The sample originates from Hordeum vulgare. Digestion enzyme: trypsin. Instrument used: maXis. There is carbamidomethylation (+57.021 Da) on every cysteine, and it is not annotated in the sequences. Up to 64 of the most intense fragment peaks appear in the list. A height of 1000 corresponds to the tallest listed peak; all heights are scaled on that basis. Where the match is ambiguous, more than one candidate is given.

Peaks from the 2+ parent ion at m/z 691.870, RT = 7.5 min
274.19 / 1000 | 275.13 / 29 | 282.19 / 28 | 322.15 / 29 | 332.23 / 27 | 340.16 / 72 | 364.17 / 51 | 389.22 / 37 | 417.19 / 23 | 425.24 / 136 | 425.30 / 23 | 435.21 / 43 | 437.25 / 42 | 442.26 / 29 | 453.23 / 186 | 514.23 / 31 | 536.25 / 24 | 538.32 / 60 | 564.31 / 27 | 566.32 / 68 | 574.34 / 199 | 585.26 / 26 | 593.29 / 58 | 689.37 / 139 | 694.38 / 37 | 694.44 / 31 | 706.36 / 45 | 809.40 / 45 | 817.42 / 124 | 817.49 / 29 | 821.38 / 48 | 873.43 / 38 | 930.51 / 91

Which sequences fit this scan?
IMAHLQDGKDVR
How sure: 99%

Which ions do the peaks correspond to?
mz,ion
274.19,y2
389.22,y3
425.24,a4
453.23,b4
538.32,a5
566.32,b5
574.34,y5
689.37,y6
694.38,b6
809.40,b7
817.42,y7
930.51,y8

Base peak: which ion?
Assignment for m/z 274.19: y2, i.e. the last 2 residues (VR), charge 1+.

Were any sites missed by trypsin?
1 left uncut: after K9.

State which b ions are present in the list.
b4, b5, b6 and b7.